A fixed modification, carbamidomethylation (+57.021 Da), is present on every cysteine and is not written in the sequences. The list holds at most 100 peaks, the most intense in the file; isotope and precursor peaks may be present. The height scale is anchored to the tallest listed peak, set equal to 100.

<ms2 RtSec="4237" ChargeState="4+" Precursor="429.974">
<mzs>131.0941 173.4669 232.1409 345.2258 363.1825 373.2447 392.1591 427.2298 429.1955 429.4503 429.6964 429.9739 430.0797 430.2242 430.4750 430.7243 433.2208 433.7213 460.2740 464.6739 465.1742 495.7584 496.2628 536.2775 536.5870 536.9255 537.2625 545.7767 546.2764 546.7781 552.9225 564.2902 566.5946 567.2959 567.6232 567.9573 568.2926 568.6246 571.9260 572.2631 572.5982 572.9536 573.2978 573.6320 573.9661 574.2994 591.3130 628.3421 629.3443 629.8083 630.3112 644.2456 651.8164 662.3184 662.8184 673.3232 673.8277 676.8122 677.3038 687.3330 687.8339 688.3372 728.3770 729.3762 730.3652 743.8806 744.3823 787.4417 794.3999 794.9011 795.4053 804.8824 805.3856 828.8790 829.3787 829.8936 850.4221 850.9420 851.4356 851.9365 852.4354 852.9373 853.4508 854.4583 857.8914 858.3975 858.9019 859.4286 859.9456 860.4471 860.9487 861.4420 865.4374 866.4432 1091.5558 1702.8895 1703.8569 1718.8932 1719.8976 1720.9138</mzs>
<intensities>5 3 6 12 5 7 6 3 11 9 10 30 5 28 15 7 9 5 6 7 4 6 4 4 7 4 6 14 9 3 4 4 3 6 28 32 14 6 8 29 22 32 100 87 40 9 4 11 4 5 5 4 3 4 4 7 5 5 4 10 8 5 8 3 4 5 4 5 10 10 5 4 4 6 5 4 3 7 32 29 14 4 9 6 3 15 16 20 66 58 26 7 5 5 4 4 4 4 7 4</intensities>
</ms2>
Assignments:
z1 +K 131.0941
z2 +T 232.1409
z3 +L 345.2258
z6 +DPA 628.3421
z8^2+ +QP 427.2298
z9^2+ +H 495.7584
z11^2+ +MH 629.8083
z12^2+ +S 673.3232
c3 +ELL 373.2447
c4 +S 460.2740
c5 +M 591.3130
c6 +H 728.3770
c7 +H 865.4374
c7^2+ 433.2208
c9^2+ +QP 545.7767
c11^2+ +DP 651.8164
c12^2+ +A 687.3330
c13^2+ +L 743.8806
c14^2+ +T 794.3999
z8+1 854.4583
precursor^4+ 429.9739
precursor^4+ iso1 430.2242
precursor^4+ iso2 430.4750
precursor^4+ iso3 430.7243
c7^2+ iso1 433.7213
z9^2+ iso1 496.2628
c9^2+ iso1 546.2764
c9^2+ iso2 546.7781
z6 iso1 629.3443
z11^2+ iso1 630.3112
z12^2+ iso1 673.8277
c12^2+ iso1 687.8339
c12^2+ iso2 688.3372
c6 iso1 729.3762
c13^2+ iso1 744.3823
c14^2+ iso1 794.9011
c14^2+ iso2 795.4053
c7 iso1 866.4432
Proposed sequence: ELLSMHHQPDPALTK - 0.99
PTMs: none
Molecular formula: C75H121N21O23S
Explained intensity: 25%
Backbone bonds with an ion: 10 of 14
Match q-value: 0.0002
Taxon: Mus musculus
Measured neutral mass: 1715.867 Da
Stretches of unproven order: E1-L3, Q8-P9, D10-P11

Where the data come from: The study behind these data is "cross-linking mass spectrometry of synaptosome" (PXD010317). Sampled organism(s): Mus musculus. The sample: run type: fraction series; strain: C57BL/6; material: hippocampus; extract: synaptosome fraction; treatment: DSSO cross-linking; fraction: SCX fraction 18. Proteins were cut into peptides with trypsin. These are ETD spectra acquired on LTQ Orbitrap Elite.